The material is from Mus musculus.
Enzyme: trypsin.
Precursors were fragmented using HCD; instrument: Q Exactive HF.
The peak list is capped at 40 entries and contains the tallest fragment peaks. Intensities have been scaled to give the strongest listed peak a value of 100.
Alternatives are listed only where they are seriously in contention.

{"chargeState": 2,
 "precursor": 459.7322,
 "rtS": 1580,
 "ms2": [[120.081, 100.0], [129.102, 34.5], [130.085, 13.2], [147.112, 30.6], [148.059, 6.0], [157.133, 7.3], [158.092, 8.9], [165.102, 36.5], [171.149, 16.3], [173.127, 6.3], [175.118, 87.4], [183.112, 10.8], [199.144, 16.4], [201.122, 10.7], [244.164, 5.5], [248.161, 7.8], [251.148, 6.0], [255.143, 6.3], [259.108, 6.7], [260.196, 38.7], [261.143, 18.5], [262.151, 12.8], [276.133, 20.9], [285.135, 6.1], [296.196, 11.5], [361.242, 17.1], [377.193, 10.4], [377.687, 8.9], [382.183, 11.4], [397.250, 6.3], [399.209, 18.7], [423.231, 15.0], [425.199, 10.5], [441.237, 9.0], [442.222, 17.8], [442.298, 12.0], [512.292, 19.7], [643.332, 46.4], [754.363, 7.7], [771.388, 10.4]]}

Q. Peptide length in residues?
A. Its length is 7 residues.

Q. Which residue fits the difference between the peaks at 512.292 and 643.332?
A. The gap comes to 131.040. The residue that fits is methionine (M), residue mass 131.040.

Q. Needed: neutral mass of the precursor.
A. 917.450 Da, the result of (m/z minus 1.00728) times 2.

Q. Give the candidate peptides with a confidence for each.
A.
1) FQMLHSR	very strong

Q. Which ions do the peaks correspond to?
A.
- imm. F, 120.081
- y1-17, 158.092
- y1, 175.118
- int LH, 251.148
- b2-17, 259.108
- y2, 262.151
- b2, 276.133
- y6-18^2+, 377.193
- y6-17^2+, 377.687
- y3-17, 382.183
- y3, 399.209
- y4, 512.292
- y5, 643.332
- y6-17, 754.363
- y6, 771.388

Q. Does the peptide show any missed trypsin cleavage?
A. Missed cleavages: none.